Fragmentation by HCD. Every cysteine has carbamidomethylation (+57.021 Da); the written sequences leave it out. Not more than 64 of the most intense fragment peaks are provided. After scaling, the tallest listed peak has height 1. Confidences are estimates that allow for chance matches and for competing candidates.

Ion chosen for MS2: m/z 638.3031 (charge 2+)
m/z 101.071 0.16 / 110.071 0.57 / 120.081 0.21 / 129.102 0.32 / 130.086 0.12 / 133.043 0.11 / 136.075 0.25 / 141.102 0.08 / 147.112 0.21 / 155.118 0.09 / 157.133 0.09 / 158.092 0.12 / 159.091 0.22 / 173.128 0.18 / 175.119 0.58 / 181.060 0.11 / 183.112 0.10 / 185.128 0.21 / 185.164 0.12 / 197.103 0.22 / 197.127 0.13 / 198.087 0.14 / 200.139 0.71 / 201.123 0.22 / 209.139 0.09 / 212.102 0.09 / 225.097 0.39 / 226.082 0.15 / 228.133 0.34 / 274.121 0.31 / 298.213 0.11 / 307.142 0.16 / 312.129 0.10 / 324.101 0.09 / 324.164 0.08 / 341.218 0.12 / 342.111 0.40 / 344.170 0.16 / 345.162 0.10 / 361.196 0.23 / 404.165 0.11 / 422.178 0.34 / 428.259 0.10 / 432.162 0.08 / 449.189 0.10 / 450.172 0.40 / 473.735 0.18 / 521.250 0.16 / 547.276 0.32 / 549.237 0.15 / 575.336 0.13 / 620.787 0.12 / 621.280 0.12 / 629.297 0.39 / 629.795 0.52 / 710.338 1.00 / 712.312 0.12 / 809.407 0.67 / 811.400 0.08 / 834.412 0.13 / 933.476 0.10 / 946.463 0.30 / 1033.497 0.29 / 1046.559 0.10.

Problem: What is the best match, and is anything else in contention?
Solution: QNSHVYWWR (99%)

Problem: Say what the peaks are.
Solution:
a1 101.071
imm. H 110.071
imm. Y 136.075
y1-NH3 158.092
imm. W 159.091
y1 175.119
b2-H2O 225.097
b2-NH3 226.082
b3-H2O 312.129
int. SHV 324.164
y2-NH3 344.170
y2 361.196
b4-H2O 449.189
b4-NH3 450.172
y6 2+ 473.735
y3 547.276
b5-NH3 549.237
parent-H2O 2+ 629.297
parent-NH3 2+ 629.795
y4 710.338
y5 809.407
y6 946.463
y7 1033.497

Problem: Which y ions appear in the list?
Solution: y1, y2, y3, y4, y5, y6 and y7.

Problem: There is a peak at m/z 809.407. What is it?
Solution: m/z 809.407: y5, the last 5 residues (VYWWR), charge 1+.

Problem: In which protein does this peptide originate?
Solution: Polymerase delta-interacting protein 2 (POLDIP2, Q9Y2S7), residues 256 to 264.